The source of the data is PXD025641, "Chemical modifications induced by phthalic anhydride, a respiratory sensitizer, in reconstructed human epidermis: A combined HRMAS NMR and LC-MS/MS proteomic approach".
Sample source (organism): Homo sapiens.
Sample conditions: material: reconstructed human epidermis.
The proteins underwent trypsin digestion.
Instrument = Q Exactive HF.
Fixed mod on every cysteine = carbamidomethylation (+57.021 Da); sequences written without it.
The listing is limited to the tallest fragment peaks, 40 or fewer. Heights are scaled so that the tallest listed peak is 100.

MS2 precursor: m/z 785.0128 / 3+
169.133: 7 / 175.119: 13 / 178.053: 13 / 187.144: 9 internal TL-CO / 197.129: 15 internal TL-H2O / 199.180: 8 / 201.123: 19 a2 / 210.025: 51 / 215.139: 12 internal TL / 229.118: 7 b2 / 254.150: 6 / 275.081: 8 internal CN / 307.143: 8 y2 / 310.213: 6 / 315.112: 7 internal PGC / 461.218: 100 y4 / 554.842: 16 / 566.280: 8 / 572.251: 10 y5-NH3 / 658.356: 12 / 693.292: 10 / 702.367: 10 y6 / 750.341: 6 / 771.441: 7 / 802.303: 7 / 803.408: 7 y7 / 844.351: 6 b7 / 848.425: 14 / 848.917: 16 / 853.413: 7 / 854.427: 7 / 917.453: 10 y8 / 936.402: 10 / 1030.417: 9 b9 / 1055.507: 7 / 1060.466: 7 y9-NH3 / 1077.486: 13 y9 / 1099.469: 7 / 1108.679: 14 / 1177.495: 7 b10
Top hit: EVWGDEQADFVCNTLQPGCK - almost certain
Monoisotopic mass: 2352.0151 Da
Bonds covered: 10 of 19
Organism: Homo sapiens
Precursor neutral mass: 2352.017 Da
Order taken from the database: E1-V2, W3-Q7, A8-D9, L15-Q16, P17-G18, C19-K20